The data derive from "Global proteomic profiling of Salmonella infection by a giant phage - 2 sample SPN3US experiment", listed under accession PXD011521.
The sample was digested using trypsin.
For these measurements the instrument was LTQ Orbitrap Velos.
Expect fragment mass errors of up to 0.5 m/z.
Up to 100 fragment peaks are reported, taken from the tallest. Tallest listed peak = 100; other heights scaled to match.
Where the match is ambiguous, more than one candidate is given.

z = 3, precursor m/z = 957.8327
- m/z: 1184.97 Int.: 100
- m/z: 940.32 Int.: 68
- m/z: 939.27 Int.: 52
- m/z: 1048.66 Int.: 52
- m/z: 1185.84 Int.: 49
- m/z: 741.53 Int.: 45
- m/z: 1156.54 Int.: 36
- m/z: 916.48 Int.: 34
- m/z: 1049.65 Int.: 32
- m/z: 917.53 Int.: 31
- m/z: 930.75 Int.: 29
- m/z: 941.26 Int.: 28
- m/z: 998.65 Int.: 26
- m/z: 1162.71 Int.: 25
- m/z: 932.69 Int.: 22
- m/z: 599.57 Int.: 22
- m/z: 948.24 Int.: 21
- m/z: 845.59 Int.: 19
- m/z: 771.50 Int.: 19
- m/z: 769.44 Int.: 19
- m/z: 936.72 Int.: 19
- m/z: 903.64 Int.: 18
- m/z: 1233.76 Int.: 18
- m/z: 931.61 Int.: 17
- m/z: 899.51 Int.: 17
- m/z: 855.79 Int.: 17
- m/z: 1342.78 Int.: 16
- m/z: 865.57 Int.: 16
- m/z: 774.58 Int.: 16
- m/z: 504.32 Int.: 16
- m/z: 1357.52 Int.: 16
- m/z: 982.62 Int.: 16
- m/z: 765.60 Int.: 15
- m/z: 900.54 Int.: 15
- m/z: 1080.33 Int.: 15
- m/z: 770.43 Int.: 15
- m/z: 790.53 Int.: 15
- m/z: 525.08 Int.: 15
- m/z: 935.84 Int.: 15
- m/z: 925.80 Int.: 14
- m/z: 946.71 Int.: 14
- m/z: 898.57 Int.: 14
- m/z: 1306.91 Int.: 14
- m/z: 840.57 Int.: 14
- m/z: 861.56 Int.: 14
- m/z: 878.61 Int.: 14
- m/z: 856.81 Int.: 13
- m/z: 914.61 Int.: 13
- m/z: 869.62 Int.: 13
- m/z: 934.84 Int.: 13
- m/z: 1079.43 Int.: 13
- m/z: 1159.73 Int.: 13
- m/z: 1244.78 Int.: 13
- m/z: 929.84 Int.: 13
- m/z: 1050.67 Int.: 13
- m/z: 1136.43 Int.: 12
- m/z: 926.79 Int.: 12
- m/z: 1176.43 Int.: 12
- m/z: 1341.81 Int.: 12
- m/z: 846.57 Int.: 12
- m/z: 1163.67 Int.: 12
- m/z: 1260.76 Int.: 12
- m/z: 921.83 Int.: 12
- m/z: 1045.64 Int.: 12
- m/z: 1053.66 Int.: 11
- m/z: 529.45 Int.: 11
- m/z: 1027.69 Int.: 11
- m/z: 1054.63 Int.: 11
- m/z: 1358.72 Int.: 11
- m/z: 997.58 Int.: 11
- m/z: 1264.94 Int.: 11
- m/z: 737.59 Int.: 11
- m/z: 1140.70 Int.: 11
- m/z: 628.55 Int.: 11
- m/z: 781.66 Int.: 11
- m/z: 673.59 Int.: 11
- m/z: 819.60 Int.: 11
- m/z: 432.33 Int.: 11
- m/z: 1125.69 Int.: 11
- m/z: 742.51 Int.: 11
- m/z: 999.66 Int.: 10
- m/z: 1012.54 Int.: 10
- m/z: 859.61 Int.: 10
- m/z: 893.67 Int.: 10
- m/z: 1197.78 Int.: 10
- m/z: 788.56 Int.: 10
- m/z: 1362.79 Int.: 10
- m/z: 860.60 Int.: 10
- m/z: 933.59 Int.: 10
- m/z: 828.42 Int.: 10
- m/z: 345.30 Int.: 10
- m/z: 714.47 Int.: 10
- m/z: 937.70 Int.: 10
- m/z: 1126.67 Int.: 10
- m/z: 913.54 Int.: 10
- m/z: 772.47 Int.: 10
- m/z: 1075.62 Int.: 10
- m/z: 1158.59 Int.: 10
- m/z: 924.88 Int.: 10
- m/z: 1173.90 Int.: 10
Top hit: YPDQPINALNALSLQANPGEHVAILGR (0.99)
Monoisotopic mass: 2870.5039 Da; Cleavages seen: 15 of 26; Order not shown by the fragments: Y1-Q4, N10-A11, S13-Q15, P18-E20, A23-I24, L25-R27
Ion assignments:
- y(3), 345.30
- b(4), 504.32
- y(5), 529.45
- y(6), 628.55
- b(6), 714.47
- y(7), 765.60
- y(15)²⁺, 781.66
- b(7), 828.42
- b(16)²⁺, 855.79
- b(8), 899.51
- y(18)²⁺, 930.75
- b(9), 1012.54
- y(10), 1048.66
- y(10) M+1, 1049.65
- y(22)²⁺, 1136.43
- y(11), 1162.71
- y(11) M+1, 1163.67
- y(23)²⁺, 1184.97
- b(11), 1197.78
- y(12), 1233.76